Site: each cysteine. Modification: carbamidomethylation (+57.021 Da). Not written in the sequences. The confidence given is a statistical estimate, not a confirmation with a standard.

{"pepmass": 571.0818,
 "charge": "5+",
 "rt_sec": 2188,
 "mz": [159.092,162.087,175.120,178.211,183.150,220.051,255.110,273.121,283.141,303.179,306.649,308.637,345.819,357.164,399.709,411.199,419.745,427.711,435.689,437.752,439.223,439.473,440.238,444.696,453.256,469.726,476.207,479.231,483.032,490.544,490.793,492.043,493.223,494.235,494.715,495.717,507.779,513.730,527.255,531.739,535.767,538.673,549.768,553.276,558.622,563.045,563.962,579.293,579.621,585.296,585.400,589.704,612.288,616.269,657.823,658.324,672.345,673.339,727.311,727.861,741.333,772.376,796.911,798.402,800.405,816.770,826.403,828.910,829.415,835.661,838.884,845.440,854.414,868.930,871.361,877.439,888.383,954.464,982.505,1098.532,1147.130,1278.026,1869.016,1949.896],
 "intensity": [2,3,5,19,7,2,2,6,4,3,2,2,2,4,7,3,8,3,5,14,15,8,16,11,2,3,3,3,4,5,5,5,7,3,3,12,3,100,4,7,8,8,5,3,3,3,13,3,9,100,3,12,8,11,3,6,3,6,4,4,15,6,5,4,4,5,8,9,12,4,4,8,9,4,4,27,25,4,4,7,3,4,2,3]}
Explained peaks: y1 (175.12) | b3-H2O (255.11) | b3 (273.12) | int(PGQ) (283.14) | y3 (303.18) | y6^2 (306.65) | int(PGQQ) (411.20) | y8^2 (427.71) | b8-H2O^2 (435.69) | y4 (440.24) | b8^2 (444.70) | b9^2 (493.22) | b10^2 (549.77) | y16^3 (585.30) | y6 (612.29) | y12^2 (672.35) | y13-NH3^2 (727.86) | y7 (741.33) | y15-CH4SO^2 (796.91) | y14^2 (800.41) | y15^2 (828.91) | y15^2 M+1 (829.42) | y16-CH4SO^2 (845.44) | y8 (854.41) | y16-NH3^2 (868.93) | b8-NH3 (871.36) | y16^2 (877.44) | b8 (888.38) | y9 (982.51) | b10 (1098.53)
Call: SGQSEDRQPLPGQQM(ox)TLKIEGDHGAR (high)
Modified residues: oxidation on M15
Chemical formula: C116H191N39O43S
Theoretical neutral mass: 2850.3679 Da
Mass error: +1.7 ppm
Bond coverage: 14 of 25
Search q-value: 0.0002
Measured neutral mass: 2850.373 Da

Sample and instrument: Species of origin: Macaca mulatta. Sample details: material: depleted plasma; health: cortical injury of primary motor cortex; time: 14 days after injury (before second infusion). Proteolytic enzyme: trypsin. For these measurements the instrument was Orbitrap Fusion Lumos and fragmentation was done by HCD.